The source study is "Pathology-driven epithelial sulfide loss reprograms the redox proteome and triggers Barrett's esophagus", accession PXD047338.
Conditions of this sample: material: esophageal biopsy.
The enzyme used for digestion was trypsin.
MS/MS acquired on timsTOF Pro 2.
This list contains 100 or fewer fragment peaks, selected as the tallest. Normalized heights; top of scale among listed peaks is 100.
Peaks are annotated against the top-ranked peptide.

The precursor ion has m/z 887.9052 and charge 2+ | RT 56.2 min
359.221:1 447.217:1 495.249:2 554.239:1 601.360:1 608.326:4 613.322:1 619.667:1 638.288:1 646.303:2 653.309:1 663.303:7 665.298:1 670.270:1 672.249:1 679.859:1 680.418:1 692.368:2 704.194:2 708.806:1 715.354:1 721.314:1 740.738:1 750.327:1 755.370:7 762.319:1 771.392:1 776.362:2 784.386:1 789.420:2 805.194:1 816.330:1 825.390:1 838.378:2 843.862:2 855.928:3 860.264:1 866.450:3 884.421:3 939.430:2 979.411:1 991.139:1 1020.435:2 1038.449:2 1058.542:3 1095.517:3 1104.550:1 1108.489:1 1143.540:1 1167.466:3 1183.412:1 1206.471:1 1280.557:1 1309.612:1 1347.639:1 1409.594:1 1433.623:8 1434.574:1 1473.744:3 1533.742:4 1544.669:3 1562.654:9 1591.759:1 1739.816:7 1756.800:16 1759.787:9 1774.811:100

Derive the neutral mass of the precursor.
1773.796 Da = 2 × (m/z − 1.00728).

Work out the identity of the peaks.
447.217 -> y4; 495.249 -> b4; 608.326 -> b5; 663.303 -> y6; 708.806 -> y12-NH3++; 755.370 -> b6; 776.362 -> y7; 838.378 -> y14++; 884.421 -> b7; 1020.435 -> y9; 1167.466 -> y10; 1280.557 -> y11; 1433.623 -> y12; 1544.669 -> y13-H2O; 1562.654 -> y13; 1774.811 -> parent

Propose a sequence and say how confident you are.
VIEH(ox)IM(ox)EDLDTNADK, 90%

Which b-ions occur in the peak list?
b4, b5, b6 and b7.